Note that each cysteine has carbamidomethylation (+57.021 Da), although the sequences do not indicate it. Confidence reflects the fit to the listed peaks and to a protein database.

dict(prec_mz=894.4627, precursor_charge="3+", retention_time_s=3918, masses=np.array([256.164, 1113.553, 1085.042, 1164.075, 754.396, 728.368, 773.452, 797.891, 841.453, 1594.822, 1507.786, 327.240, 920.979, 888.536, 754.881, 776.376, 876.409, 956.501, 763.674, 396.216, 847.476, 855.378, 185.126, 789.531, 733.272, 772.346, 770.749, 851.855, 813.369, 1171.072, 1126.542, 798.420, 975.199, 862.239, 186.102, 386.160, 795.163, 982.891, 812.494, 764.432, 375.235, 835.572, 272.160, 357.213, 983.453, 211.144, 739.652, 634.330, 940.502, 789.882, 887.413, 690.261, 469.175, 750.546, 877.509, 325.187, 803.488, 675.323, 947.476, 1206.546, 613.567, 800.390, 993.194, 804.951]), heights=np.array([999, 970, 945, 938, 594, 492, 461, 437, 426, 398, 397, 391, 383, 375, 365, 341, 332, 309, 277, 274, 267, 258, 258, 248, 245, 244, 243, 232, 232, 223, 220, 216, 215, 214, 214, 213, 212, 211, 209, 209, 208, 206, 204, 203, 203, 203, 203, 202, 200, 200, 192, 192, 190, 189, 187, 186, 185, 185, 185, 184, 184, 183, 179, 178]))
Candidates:
  LAAVTGPCAFVSPEQNVVLHTDLSR (prob. 99%)
Modifications: only the fixed ones | Calculated mass: 2680.3643 Da | Intensity explained: 39% | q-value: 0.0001 | Observed mass: 2680.366 Da | Order taken from the database: L1-A2, P7-C8, F10-V11, P13-V18, H20-D22, L23-R25
Annotated peaks:
185.126: b(2)
256.164: b(3)
272.160: internal-AVT
375.235: y(3)
728.368: y(6)
754.396: y(13)(2+)
841.453: y(7)
920.979: y(16)(2+)
956.501: y(17)(2+)
1085.042: y(19)(2+)
1113.553: y(20)(2+)
1164.075: y(21)(2+)
1507.786: y(13)
1594.822: y(14)

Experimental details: Species of origin: Toxoplasma gondii ME49. The protein sample was treated with trypsin for digestion.